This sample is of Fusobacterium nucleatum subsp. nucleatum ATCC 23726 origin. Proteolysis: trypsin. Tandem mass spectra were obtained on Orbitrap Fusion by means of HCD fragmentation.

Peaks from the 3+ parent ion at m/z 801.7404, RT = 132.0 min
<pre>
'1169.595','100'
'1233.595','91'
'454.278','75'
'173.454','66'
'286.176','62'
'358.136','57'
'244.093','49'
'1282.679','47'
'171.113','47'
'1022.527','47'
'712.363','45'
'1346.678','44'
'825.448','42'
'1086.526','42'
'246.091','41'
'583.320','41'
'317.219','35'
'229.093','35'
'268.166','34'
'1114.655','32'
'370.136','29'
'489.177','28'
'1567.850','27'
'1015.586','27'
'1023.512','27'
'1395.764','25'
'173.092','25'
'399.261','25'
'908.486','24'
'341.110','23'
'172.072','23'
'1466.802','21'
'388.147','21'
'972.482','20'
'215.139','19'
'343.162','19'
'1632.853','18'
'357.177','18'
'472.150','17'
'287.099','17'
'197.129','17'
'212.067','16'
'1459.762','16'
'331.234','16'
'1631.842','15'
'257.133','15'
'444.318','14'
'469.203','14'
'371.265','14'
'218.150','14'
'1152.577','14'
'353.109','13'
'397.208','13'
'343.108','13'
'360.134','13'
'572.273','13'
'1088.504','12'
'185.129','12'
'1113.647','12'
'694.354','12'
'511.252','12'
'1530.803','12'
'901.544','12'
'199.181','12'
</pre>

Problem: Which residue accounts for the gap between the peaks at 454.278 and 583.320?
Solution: The spacing of 129.042 matches glutamate (E), whose residue mass is 129.043.

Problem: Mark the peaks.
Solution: 317.219 (y3 +GIK), 454.278 (y4 +H), 583.320 (y5 +E), 712.363 (y6 +E), 825.448 (y7 +L), 972.482 (y8 +M(+15.99)), 1086.526 (y9 +N), 1233.595 (y10 +F), 1346.678 (y11 +I), 1459.762 (y12 +L), 1530.803 (y13 +A), 1631.842 (y14 +T), 171.113 (b2 +GI), 694.354 (y6-18), 908.486 (y8-64), 1022.527 (y9-64), 1169.595 (y10-64), 1282.679 (y11-64), 1395.764 (y12-64), 1466.802 (y13-64), 1567.850 (y14-64), 268.166 (internal ITA-18), 286.176 (internal ITA), 357.177 (internal NEI), 358.136 (internal NNE), 360.134 (internal MNN), 399.261 (internal ITAL), 489.177 (internal MNNE), 1632.853 (y14 iso1)

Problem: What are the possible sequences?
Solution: GIMNNEITALIFNM(+15.99)LEEHGIK
Assignment confidence: 0.99

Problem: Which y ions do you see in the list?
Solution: y3, y4, y5, y6, y7, y8, y9, y10, y11, y12, y13 and y14.

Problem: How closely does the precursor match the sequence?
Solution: Error in ppm: +0.8 (calculated m/z 801.7397).

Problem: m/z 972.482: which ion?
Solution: The ion y8 accounts for m/z 972.482: the last 8 residues (MLEEHGIK), charge 1+.

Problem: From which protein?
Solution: Phosphoribosylaminoimidazole-succinocarboxamide synthase (purC, Q8REV1), residues 47 to 67.